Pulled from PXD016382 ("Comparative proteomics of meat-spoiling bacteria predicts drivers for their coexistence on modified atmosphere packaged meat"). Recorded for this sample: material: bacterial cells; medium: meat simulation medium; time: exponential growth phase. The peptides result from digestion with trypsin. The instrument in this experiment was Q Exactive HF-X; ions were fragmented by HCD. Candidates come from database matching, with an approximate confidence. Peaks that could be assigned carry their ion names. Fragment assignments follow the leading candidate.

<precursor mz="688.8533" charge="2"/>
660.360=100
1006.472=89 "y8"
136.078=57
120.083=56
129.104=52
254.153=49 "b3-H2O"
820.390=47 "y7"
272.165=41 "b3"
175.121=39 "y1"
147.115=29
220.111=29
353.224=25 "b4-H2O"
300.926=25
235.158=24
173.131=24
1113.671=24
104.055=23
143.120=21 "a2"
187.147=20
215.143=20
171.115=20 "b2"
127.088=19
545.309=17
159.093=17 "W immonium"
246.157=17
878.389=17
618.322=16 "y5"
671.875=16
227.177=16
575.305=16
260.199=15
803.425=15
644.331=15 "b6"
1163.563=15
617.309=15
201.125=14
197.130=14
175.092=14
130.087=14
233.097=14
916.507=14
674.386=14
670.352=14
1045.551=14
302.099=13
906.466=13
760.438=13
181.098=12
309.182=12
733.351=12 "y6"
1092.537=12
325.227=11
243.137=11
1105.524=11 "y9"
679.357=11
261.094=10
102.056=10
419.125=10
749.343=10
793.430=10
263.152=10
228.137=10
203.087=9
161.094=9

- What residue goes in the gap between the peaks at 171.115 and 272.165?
  Subtraction gives 101.050, which matches the residue mass of threonine (T) (101.048).

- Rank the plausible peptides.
    GLTVWSDNDITR (confidence 99%)

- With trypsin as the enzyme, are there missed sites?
  Missed sites: 0.